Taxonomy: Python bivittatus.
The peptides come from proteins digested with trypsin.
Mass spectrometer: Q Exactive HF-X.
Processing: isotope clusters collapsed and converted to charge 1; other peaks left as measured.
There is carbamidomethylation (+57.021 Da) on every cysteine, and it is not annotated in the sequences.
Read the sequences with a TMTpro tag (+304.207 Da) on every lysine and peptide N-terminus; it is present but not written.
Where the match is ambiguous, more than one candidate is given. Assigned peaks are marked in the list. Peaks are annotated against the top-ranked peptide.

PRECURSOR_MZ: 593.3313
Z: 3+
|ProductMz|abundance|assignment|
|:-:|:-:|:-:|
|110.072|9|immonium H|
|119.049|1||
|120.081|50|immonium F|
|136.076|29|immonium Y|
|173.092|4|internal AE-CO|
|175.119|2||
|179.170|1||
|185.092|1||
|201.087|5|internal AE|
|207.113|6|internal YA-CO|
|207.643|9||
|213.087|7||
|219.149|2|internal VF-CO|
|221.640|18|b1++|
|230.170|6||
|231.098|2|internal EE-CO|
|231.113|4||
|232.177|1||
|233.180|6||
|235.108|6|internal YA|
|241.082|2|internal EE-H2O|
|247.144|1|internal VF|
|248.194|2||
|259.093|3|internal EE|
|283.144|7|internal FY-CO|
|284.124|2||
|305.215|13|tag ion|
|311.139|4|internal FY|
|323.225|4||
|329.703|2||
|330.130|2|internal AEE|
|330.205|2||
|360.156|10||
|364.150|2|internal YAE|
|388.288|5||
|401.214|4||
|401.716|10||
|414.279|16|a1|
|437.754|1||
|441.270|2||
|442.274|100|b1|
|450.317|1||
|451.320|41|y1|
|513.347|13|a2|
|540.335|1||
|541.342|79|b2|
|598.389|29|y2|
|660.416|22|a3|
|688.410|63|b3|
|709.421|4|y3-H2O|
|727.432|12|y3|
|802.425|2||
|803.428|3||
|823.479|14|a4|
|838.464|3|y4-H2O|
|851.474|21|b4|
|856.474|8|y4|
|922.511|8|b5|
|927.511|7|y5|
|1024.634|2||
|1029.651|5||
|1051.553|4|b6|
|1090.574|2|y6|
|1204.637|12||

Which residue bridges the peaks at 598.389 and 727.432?
The gap amounts to 129.043; the matching residue is glutamate (E) at residue mass 129.043.

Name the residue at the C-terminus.
K, that is, lysine.

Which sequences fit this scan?
HVFYAEEFK
Probability correct: 99%